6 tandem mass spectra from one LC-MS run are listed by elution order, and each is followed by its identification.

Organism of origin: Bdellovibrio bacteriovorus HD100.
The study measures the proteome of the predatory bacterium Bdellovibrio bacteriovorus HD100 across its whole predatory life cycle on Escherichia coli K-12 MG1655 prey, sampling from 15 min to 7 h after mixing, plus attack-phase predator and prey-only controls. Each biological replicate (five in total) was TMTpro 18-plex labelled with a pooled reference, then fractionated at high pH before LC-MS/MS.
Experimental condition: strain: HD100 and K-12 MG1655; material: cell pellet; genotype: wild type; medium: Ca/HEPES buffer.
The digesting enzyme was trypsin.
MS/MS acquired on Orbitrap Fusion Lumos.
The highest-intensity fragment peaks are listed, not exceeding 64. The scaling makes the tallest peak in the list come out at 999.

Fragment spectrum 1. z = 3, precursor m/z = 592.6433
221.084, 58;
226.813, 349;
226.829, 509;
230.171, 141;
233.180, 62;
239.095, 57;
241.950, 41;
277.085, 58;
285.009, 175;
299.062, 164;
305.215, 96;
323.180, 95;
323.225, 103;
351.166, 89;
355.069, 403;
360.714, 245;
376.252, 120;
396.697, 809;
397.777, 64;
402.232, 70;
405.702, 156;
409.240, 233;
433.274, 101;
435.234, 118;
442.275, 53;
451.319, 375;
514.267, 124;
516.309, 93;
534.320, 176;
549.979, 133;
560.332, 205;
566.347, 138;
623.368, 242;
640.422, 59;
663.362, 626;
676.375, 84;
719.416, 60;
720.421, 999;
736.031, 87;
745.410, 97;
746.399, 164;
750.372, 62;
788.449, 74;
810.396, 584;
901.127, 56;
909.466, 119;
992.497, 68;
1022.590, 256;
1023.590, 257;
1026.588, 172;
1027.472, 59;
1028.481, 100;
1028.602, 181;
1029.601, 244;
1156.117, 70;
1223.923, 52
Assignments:
305.215  cleaved tag
360.714  y4++
376.252  b1
433.274  b2
451.319  y1
516.309  b3-H2O
534.320  b3
566.347  y2
623.368  y3
663.362  b4
720.421  y4
746.399  b5-CH4SO
810.396  b5
909.466  b6
992.497  b7-CH4SO
Assignment: [TMTpro]-AGTEM[Oxidation]VM[Oxidation]PGDK[TMTpro], probability 0.99
Intensity explained: 40%; Backbone bonds with an ion: 10 of 10; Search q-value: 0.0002

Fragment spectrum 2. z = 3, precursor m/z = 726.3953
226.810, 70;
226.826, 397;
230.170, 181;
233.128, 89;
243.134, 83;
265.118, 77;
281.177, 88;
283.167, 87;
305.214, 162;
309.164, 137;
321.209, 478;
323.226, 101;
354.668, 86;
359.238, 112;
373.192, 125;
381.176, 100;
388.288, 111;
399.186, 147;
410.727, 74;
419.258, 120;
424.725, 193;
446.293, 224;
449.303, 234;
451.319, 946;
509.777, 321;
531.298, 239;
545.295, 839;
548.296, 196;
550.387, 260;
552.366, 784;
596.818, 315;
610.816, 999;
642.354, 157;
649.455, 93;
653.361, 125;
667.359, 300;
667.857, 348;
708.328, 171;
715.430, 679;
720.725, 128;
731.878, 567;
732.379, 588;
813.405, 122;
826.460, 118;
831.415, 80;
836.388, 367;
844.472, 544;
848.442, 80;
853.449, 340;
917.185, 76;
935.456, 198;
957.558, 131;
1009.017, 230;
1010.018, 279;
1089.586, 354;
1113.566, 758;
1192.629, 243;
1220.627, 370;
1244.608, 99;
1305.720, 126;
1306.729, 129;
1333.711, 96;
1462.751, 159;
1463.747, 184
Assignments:
243.134  int(EI)
265.118  int(YT)
305.214  cleaved tag
373.192  int(IGAM)
424.725  b4++
451.319  y1
509.777  b6++
545.295  b7++
552.366  y2
610.816  b8++
667.359  b9++
667.857  b9++ isotope
715.430  y3
720.725  prec-NH3+++
731.878  b10++
732.379  b10++ isotope
813.405  b11++
826.460  y4-H2O
831.415  b4-NH3
844.472  y4
848.442  b4
957.558  y5
1089.586  b7
1192.629  a8
1220.627  b8
1305.720  a9
1306.729  a9 isotope
1333.711  b9
1462.751  b10
1463.747  b10 isotope
Assignment: [TMTpro]-REEEIGAMIEYTK[TMTpro], probability 0.99
Intensity explained: 59%; Backbone bonds with an ion: 8 of 12; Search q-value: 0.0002

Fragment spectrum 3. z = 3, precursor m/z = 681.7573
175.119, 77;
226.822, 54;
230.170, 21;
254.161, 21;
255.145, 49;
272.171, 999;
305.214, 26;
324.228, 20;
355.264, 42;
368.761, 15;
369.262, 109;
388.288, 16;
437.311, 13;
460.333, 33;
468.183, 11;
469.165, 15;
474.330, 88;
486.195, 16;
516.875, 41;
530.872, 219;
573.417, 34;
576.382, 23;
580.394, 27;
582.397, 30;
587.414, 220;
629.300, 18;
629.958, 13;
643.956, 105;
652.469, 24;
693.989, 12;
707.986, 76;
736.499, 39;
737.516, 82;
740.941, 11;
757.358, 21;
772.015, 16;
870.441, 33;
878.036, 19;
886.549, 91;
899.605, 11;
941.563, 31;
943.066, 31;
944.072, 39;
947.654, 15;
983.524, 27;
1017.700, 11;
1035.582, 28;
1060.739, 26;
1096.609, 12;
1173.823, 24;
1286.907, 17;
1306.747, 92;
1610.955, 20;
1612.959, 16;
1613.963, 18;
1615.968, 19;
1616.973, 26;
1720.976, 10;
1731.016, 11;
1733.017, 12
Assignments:
175.119  y1
254.161  y2-H2O
255.145  y2-NH3
272.171  y2
305.214  cleaved tag
324.228  int(PLL)
369.262  b1++
437.311  int(PLLI)
474.330  b3++
530.872  b4++
587.414  b5++
629.300  y6
643.956  b6++
707.986  b7++
736.499  b8++
737.516  b1
757.358  y7
772.015  b9++
870.441  y8
878.036  b11-NH3++
886.549  b11++
947.654  b3
983.524  y9
1060.739  b4
1096.609  y10
1173.823  b5
1286.907  b6
1306.747  y12
Assignment: [TMTpro]-K[TMTpro]PLLILQGANDPR, probability 0.99
Intensity explained: 78%; Backbone bonds with an ion: 10 of 12; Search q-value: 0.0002

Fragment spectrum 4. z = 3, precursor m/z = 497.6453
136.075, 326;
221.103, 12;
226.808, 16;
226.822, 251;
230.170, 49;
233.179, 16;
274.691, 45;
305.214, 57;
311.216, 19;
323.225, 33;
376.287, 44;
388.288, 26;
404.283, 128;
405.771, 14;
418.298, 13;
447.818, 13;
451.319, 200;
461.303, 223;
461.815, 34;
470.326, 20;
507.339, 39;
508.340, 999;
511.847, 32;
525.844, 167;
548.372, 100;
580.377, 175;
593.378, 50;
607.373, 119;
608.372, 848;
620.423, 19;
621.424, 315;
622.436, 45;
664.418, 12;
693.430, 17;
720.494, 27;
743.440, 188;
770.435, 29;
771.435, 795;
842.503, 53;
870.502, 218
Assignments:
136.075  imm(Y)
305.214  cleaved tag
311.216  y3++
376.287  a1
404.283  b1
451.319  y1
461.303  b2
508.340  y2
580.377  a3
608.372  b3
621.424  y3
720.494  y4
743.440  a4
771.435  b4
842.503  a5
870.502  b5
Assignment: [TMTpro]-VGFYVLGK[TMTpro], probability 0.99
Intensity explained: 80%; Backbone bonds with an ion: 7 of 7; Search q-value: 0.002

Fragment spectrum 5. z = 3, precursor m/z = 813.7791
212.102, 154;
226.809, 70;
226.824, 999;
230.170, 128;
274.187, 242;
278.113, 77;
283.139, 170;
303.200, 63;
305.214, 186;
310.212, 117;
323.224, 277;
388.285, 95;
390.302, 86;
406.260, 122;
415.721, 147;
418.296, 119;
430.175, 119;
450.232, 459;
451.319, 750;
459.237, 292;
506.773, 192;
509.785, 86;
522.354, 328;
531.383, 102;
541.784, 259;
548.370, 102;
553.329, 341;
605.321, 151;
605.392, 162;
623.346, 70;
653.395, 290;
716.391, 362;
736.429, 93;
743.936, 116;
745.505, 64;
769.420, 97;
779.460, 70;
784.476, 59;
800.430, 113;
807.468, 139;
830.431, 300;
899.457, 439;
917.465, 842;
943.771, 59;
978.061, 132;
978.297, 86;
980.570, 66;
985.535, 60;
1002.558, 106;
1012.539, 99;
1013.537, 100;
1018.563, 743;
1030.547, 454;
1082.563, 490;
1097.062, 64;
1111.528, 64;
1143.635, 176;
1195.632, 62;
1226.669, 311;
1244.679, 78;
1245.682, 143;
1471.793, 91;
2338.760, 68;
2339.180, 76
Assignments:
212.102  int(PN)
278.113  int(YN)
283.139  int(PNA)
305.214  cleaved tag
406.260  b1
430.175  int(PNAM[Oxidation])
451.319  y1
509.785  y7-CH4SO++
522.354  y2
541.784  y7++
553.329  b2
653.395  y3
716.391  b3
736.429  y4-CH4SO
800.430  y4
807.468  y5-CH4SO
830.431  b4
899.457  b5-H2O
917.465  b5
1002.558  a6
1012.539  b6-H2O
1013.537  b6-H2O isotope
1018.563  y7-CH4SO
1030.547  b6
1082.563  y7
1143.635  b7
1226.669  b8-H2O
1244.679  b8
Assignment: [TMTpro]-TFYNSLITIPNAM[Oxidation]MAK[TMTpro], probability 0.98
Intensity explained: 60%; Backbone bonds with an ion: 13 of 15; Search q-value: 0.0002

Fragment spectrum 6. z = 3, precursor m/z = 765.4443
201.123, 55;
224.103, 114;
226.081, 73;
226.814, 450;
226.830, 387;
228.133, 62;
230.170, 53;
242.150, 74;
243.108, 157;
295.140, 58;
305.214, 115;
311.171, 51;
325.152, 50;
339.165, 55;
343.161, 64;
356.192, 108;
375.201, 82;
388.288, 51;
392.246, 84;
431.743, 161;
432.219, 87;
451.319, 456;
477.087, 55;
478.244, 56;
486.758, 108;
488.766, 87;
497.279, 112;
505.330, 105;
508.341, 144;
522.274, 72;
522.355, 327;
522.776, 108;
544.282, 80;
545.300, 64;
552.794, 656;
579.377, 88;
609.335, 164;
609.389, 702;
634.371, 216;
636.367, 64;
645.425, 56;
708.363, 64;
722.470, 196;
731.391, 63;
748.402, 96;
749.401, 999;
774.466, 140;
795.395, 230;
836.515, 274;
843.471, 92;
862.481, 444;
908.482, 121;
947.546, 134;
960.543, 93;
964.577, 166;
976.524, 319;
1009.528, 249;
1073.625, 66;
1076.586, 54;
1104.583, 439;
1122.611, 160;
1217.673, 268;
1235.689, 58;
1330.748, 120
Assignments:
201.123  int(LS)
228.133  int(LN)
242.150  int(QL)
243.108  int(NQ)
305.214  cleaved tag
343.161  int(DLN)
356.192  int(LNQ)
392.246  b1
451.319  y1
505.330  b2
522.355  y2
609.389  y3
634.371  b3
722.470  y4
731.391  b4-H2O
749.401  b4
836.515  y5
862.481  b5
947.546  y6-NH3
964.577  y6
976.524  b6
1076.586  a7
1104.583  b7
1217.673  b8
1330.748  b9
Assignment: [TMTpro]-SLEDLNQLIQNLSAK[TMTpro], probability 0.99
Intensity explained: 55%; Backbone bonds with an ion: 14 of 14; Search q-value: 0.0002
Probable co-eluting peptide: [TMTpro]-SMLNPGSALLTLSYLGAER/3 at m/z 766.42, with y4 432.219, y5 545.300, b3 636.367, y6 708.363, y7 795.395, y8 908.482, y9 1009.528, y10 1122.611